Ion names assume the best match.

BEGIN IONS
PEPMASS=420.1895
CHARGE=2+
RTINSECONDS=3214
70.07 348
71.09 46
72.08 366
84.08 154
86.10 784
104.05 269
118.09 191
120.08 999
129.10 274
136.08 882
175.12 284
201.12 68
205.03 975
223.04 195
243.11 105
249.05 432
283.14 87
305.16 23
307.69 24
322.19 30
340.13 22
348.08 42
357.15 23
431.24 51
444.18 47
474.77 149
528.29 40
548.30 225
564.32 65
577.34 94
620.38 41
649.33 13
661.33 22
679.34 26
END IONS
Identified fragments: 118.09 y1 +V | 243.11 b2 +NQ | 357.15 b3 +N | 444.18 b4 +S | 340.13 b3-17 | 72.08 imm. V | 104.05 imm. M | 120.08 imm. F
Top candidate: NQNSFMV
Estimated probability: 85%
Other contenders: something unlisted (15%)
Share of listed intensity explained: 27% | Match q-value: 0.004 | Protein's organism: Mus musculus | Observed mass: 838.364 Da

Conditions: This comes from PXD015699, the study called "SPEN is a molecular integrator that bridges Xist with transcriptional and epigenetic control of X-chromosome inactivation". Biological source: Mus musculus. Sample conditions: material: nuclear extract; extract: GFP-trap immunoprecipitate. Digestion enzyme: trypsin. Recorded with HCD fragmentation (instrument: Q Exactive HF-X).